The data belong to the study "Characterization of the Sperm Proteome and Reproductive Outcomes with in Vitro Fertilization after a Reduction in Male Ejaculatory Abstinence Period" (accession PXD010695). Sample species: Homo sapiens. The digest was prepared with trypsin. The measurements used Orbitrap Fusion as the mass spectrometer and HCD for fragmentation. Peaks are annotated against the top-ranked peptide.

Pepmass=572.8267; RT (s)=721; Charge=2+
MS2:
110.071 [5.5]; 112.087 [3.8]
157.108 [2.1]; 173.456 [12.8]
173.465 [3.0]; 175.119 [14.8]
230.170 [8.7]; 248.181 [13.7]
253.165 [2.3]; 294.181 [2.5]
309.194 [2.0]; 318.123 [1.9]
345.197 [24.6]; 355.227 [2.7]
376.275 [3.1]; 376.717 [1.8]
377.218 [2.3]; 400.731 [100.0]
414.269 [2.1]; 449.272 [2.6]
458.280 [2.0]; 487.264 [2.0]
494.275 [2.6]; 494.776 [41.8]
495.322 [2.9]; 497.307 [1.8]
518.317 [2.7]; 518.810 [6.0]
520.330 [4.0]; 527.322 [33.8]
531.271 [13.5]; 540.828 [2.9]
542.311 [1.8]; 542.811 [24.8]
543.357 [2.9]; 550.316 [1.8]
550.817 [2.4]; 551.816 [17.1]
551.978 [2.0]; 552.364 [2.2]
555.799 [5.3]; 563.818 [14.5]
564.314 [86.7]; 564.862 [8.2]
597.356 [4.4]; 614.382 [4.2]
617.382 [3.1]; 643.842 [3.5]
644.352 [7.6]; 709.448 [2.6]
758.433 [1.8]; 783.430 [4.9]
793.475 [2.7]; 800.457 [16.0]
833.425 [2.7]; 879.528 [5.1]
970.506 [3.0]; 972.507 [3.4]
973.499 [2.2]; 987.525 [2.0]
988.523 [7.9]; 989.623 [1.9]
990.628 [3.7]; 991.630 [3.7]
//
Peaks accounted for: 175.119 [y1]; 531.271 [y4]; 800.457 [y6]; 400.731 [y6²⁺]; 345.197 [b1]; 458.280 [b2]; 614.382 [b3]; 157.108 [y1-H2O]; 318.123 [y2-NH3]; 783.430 [y6-NH3]; 597.356 [b3-NH3]; 793.475 [b5-NH3]; 563.818 [precursor-H2O²⁺]; 564.314 [precursor-NH3²⁺]; 112.087 [imm(R-NH3)]; 230.170 [tag ion]
Peptide call: [+229.1629]-DIRPVC[+57.0215]R, 0.55
Neutral mass: 1143.639 Da